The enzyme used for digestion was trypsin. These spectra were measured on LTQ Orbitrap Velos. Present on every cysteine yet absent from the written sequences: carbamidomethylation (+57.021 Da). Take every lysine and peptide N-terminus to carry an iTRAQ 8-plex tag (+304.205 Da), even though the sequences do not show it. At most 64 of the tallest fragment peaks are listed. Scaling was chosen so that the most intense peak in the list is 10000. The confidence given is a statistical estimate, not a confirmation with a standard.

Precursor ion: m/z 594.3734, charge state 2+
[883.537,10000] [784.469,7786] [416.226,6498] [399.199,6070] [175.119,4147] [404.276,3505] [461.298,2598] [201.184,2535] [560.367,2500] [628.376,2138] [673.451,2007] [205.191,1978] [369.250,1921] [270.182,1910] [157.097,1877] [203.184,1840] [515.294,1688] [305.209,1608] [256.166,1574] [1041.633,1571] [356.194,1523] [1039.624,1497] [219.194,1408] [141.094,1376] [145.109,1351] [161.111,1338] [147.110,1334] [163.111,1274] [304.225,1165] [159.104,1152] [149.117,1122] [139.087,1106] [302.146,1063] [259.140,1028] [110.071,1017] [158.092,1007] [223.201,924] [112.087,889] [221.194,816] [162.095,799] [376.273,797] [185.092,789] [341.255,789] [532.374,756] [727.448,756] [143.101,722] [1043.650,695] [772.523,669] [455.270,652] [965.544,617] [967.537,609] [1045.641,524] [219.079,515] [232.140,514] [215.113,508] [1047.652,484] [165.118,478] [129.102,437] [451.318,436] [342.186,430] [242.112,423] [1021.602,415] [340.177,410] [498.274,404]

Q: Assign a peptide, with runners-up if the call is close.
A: VGVLVPSGR - 0.99

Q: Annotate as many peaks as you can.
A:
- 112.087: imm R-NH3
- 129.102: int(GV-CO)
- 157.097: int(GV)
- 158.092: y1-NH3
- 175.119: y1
- 185.092: int(PS)
- 215.113: y2-NH3
- 232.140: y2
- 242.112: int(PSG)
- 270.182: int(GVL)
- 302.146: y3-NH3
- 369.250: int(GVLV)
- 399.199: y4-NH3
- 404.276: b1
- 416.226: y4
- 461.298: b2
- 498.274: y5-NH3
- 515.294: y5
- 532.374: a3
- 560.367: b3
- 628.376: y6
- 673.451: b4
- 727.448: y7
- 772.523: b5
- 784.469: y8

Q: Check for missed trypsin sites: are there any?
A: No missed sites.

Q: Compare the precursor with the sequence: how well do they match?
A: Using the theoretical m/z of 594.3743, one obtains an error of -1.5 ppm.

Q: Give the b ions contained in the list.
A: b1, b2, b3, b4 and b5.